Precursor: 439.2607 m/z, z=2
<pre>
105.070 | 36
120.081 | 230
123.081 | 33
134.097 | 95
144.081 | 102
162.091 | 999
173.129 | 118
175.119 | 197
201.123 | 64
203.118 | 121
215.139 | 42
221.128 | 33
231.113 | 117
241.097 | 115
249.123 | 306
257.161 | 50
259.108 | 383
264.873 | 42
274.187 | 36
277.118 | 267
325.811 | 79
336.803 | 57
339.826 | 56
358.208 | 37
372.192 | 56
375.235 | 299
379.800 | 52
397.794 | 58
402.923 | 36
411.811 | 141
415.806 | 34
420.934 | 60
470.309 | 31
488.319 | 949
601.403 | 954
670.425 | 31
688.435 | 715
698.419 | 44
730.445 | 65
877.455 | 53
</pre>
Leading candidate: [Acetyl]-FSILTVR (confidence 85%) / other (confidence 15%)
Molecular formula: C41H68N10O11
Precursor mass error: -0.1 ppm
Share of listed intensity explained: 80%
Cleavages seen: 6 of 6
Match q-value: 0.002
Precursor neutral mass: 876.507 Da
Residues whose order the peaks leave open: none
Ions assigned: 175.119: y1, 274.187: y2, 375.235: y3, 488.319: y4, 601.403: y5, 688.435: y6, 277.118: b2, 257.161: y2-NH3, 358.208: y3-NH3, 470.309: y4-H2O, 670.425: y6-H2O, 259.108: b2-H2O, 372.192: b3-H2O, 162.091: a1, 249.123: a2, 173.129: SI-CO internal, 201.123: SI internal, 215.139: LT internal, 120.081: imm. F

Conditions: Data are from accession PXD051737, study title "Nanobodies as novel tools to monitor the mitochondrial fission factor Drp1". Material from Homo sapiens was analysed. Protein digestion was performed with trypsin. Run on Q Exactive HF. The peak lists were processed by MaxQuant, which moves fragments of known charge to their 1+ m/z.